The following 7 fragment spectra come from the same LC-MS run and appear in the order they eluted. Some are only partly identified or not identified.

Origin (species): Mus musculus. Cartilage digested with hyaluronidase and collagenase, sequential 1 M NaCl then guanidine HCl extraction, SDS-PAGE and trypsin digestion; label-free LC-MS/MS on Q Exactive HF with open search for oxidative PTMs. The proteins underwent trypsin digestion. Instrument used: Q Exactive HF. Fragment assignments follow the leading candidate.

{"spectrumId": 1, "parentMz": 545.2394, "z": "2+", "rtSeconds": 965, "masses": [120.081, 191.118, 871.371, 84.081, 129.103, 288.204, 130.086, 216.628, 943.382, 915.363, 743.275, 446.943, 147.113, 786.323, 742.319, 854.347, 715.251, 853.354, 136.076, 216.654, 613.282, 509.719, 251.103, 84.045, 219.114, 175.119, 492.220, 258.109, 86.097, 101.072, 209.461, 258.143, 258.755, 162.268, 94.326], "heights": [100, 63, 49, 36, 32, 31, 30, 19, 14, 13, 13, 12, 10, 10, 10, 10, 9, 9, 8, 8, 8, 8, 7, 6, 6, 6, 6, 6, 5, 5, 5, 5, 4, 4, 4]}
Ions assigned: 147.113 is y1 +K | 613.282 is y5 | 742.319 is y6 +E | 871.371 is y7 +E | 509.719 is y8++ +F | 219.114 is b2 +AF | 715.251 is b6 | 943.382 is b8 +VE | 129.103 is y1-H2O | 130.086 is y1-NH3 | 258.143 is y2-H2O | 853.354 is y7-H2O | 854.347 is y7-NH3 | 191.118 is a2 | 84.045 is imm(E-H2O) | 84.081 is imm(K-NH3) | 120.081 is imm(F)
Top hit: AFEEESVEK plus a sodium ion in place of a proton (+21.982 Da), site not determined
Reliability: highly likely, 90%

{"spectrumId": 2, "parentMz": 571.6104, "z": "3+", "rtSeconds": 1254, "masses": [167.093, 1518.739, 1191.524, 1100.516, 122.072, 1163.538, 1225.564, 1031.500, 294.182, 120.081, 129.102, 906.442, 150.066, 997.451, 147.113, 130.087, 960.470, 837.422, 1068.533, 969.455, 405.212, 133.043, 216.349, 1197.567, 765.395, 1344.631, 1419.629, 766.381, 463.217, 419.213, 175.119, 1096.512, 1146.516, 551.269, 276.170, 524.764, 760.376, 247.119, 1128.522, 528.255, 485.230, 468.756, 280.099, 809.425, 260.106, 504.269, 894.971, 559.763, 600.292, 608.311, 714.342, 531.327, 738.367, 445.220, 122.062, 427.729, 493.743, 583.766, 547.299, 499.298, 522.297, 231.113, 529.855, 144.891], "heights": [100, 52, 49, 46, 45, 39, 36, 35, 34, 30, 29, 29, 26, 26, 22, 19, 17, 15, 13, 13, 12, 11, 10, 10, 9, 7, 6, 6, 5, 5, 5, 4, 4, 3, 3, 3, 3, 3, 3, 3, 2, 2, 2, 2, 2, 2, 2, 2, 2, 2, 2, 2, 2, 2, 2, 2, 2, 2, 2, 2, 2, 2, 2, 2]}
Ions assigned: 147.113 is y1 +K | 294.182 is y2 +F | 522.297 is y4 +VE | 1518.739 is y14 | 445.220 is b8++ | 960.470 is b9 +A | 1031.500 is b10 +A | 1191.524 is b11 +C[Carbamidomethyl] | 1419.629 is b13 +VE | 129.102 is y1-H2O | 130.087 is y1-NH3 | 276.170 is y2-H2O | 405.212 is y3-H2O | 559.763 is y11-H2O++ | 714.342 is b6-NH3 | 167.093 is a1 | 1163.538 is a11 | 260.106 is int(C[Carbamidomethyl]V) | 120.081 is imm(F) | 133.043 is imm(C(cam))
Top hit: [Carbamidomethyl]-HPERPGASAAC[Carbamidomethyl]VEFK
Reliability: less likely, 20%
Runners-up: H[Carbamidomethyl]PERPGASAAC[Carbamidomethyl]VEFK (less likely, 15%); something unlisted (more likely than not, 65%)
The fragments leave the site open.

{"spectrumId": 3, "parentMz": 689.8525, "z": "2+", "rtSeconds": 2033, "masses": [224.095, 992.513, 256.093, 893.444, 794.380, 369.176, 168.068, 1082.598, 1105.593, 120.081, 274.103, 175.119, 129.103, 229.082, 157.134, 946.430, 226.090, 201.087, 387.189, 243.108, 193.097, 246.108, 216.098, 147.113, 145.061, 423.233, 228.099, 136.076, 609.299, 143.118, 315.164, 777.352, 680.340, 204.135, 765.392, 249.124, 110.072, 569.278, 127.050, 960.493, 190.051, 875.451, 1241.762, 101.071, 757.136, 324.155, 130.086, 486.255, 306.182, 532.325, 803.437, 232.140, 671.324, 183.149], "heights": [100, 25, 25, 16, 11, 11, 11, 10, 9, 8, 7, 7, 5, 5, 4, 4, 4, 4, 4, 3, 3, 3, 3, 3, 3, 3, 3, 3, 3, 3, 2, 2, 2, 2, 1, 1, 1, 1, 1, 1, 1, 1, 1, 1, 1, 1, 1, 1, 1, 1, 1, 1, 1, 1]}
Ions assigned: 175.119 is y1 +R | 423.233 is y3 +TF | 609.299 is y5 +GE | 680.340 is y6 +A | 794.380 is y7 +N | 893.444 is y8 +V | 992.513 is y9 +V | 1105.593 is y10 +I | 274.103 is b2 +[Carbamidomethyl]-DT | 387.189 is b3 +I | 486.255 is b4 +V | 777.352 is y7-NH3 | 875.451 is y8-H2O | 256.093 is b2-H2O | 369.176 is b3-H2O | 145.061 is a1 | 246.108 is a2 | 243.108 is int(NAG) | 249.124 is int(TF) | 120.081 is imm(F)
Top hit: [Carbamidomethyl]-DTIVVNAGETFR
Reliability: more likely than not, 65%
Runners-up: something unlisted (less likely, 35%)

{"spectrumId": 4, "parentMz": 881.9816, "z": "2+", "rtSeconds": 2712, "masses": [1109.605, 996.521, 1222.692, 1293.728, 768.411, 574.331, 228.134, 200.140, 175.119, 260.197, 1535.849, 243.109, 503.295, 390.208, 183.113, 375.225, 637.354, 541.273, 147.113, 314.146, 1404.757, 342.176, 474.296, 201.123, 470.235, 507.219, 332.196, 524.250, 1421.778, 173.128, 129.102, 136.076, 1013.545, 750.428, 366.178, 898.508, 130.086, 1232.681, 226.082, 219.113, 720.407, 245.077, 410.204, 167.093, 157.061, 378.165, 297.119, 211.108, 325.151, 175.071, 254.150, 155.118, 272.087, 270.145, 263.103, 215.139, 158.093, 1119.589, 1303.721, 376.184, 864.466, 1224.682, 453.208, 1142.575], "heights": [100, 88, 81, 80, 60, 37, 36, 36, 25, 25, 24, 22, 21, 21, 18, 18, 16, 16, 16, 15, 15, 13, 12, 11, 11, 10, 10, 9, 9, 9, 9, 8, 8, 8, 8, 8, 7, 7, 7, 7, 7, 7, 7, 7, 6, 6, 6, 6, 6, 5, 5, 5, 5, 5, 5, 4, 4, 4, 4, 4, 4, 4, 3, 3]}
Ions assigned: 175.119 is y1 +R | 390.208 is y4 +GSA | 503.295 is y5 +L | 574.331 is y6 +A | 768.411 is y7 +H[Carbamidomethyl] | 996.521 is y9 +DL | 1109.605 is y10 +L | 1222.692 is y11 +L | 1293.728 is y12 +A | 1421.778 is y13 +Q | 228.134 is b2 +NL | 342.176 is b3 +N | 470.235 is b4 +Q | 541.273 is b5 +A | 158.093 is y1-NH3 | 1404.757 is y13-NH3 | 211.108 is b2-NH3 | 325.151 is b3-NH3 | 453.208 is b4-NH3 | 524.250 is b5-NH3 | 200.140 is a2 | 243.109 is int(NQ) | 314.146 is int(NQA)
Top hit: NLNQALLDLH[Carbamidomethyl]ALGSAR
Reliability: more likely than not, 75%
Runners-up: something unlisted (less likely, 25%)

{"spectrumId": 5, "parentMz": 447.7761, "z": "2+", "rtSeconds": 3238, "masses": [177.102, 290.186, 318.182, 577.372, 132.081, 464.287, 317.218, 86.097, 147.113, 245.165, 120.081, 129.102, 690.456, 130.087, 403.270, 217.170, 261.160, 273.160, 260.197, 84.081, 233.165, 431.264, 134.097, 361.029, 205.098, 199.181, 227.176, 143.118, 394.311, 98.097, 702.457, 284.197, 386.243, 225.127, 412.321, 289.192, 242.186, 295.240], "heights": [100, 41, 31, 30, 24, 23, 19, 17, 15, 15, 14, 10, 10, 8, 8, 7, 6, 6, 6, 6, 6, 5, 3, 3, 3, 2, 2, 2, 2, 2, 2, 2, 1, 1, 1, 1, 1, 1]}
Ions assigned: 147.113 is y1 +K | 260.197 is y2 +L | 317.218 is y3 +G | 464.287 is y4 +F | 577.372 is y5 +L | 289.192 is y5++ | 690.456 is y6 +L | 205.098 is b1 +[Carbamidomethyl]-F | 318.182 is b2 +L | 431.264 is b3 +L | 129.102 is y1-H2O | 130.087 is y1-NH3 | 242.186 is y2-H2O | 177.102 is a1 | 290.186 is a2 | 403.270 is a3 | 199.181 is int(LL-CO) | 227.176 is int(LL) | 233.165 is int(LF-CO) | 261.160 is int(LF) | 84.081 is imm(K-NH3) | 86.097 is imm(L/I) | 120.081 is imm(F)
Top hit: [Carbamidomethyl]-FLLFGLK
Reliability: highly likely, 90%

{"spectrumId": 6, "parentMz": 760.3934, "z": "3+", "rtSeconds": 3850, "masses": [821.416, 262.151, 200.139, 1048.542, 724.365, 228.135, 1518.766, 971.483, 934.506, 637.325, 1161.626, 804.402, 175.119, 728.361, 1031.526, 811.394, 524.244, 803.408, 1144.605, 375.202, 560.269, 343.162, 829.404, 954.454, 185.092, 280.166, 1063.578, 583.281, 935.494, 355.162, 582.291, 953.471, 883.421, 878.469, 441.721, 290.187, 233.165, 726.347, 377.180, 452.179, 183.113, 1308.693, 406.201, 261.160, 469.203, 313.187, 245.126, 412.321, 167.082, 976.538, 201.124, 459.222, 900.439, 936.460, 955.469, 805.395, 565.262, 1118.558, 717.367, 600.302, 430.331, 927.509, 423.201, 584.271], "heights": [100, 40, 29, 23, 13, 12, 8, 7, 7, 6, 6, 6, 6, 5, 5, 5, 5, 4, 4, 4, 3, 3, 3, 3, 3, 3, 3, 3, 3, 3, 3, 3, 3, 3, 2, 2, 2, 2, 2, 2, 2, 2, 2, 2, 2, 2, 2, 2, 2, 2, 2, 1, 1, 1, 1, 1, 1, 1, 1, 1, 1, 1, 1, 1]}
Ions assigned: 175.119 is y1 +R | 262.151 is y2 +S | 377.180 is y3 +D | 524.244 is y4 +F | 637.325 is y5 +L | 724.365 is y6 +S | 821.416 is y7 +P | 934.506 is y8 +L | 1048.542 is y9 +N | 1161.626 is y10 +L | 1308.693 is y11 +F | 228.135 is b2 +[Carbamidomethyl]-GL | 343.162 is b3 +D | 600.302 is b6 +GSL | 728.361 is b7 +Q | 829.404 is b8 +T | 900.439 is b9 +A | 971.483 is b10 +A | 1118.558 is b11 +F | 245.126 is y2-NH3 | 803.408 is y7-H2O | 804.402 is y7-NH3 | 1031.526 is y9-NH3 | 1144.605 is y10-NH3 | 717.367 is y13-NH3++ | 469.203 is b5-H2O | 582.291 is b6-H2O | 811.394 is b8-H2O | 883.421 is b9-NH3 | 953.471 is b10-H2O | 954.454 is b10-NH3 | 200.139 is a2 | 167.082 is int(PS-H2O) | 183.113 is int(SL-H2O) | 185.092 is int(PS) | 201.124 is int(SL) | 233.165 is int(FL-CO) | 261.160 is int(FL) | 375.202 is int(FLN) | 560.269 is int(PSLFD)
Top hit: [Carbamidomethyl]-GLDGSLQTAAFLNLPSLFDSR
Reliability: more likely than not, 70%
Runners-up: something unlisted (less likely, 30%)

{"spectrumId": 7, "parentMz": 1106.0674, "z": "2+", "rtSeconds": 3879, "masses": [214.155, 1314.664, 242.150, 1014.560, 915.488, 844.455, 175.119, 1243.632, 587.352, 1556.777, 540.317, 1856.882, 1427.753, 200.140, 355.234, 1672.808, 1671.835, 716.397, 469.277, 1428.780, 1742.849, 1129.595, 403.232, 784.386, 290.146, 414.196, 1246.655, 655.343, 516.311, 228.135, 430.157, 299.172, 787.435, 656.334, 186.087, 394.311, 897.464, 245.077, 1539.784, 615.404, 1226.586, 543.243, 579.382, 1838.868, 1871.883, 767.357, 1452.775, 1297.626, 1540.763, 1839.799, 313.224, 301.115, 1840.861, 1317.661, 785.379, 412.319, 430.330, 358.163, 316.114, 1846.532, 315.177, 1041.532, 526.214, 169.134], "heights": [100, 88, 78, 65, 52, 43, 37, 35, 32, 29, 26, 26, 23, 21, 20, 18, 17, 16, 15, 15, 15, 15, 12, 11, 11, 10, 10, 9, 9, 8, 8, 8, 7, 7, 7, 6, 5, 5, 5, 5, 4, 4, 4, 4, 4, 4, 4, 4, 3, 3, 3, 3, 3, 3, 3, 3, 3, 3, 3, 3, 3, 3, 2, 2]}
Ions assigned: 175.119 is y1 +R | 290.146 is y2 +D | 403.232 is y3 +L | 516.311 is y4 +L | 587.352 is y5 +A | 716.397 is y6 +E | 787.435 is y7 +A | 844.455 is y8 +G | 915.488 is y9 +A | 1014.560 is y10 +V | 1129.595 is y11 +D | 1243.632 is y12 +N | 1314.664 is y13 +A | 1427.753 is y14 +L | 1556.777 is y15 +E | 1671.835 is y16 +D | 1742.849 is y17 +A | 1856.882 is y18 +N | 242.150 is b2 +[Carbamidomethyl]-AL | 355.234 is b3 +I | 469.277 is b4 +N | 540.317 is b5 +A | 655.343 is b6 +D | 784.386 is b7 +E | 897.464 is b8 +L | 1226.586 is y12-NH3 | 1297.626 is y13-NH3 | 1539.784 is y15-NH3 | 1838.868 is y18-H2O | 767.357 is b7-NH3 | 214.155 is a2 | 186.087 is int(NA) | 200.140 is int(IN-CO) | 228.135 is int(IN) | 245.077 is int(DE) | 299.172 is int(INA) | 301.115 is int(NAD) | 316.114 is int(ADE) | 358.163 is int(DEL) | 414.196 is int(INAD) | 430.157 is int(NADE)
Top hit: [Carbamidomethyl]-ALINADELANDVAGAEALLDR
Reliability: more likely than not, 70%
Runners-up: something unlisted (less likely, 30%)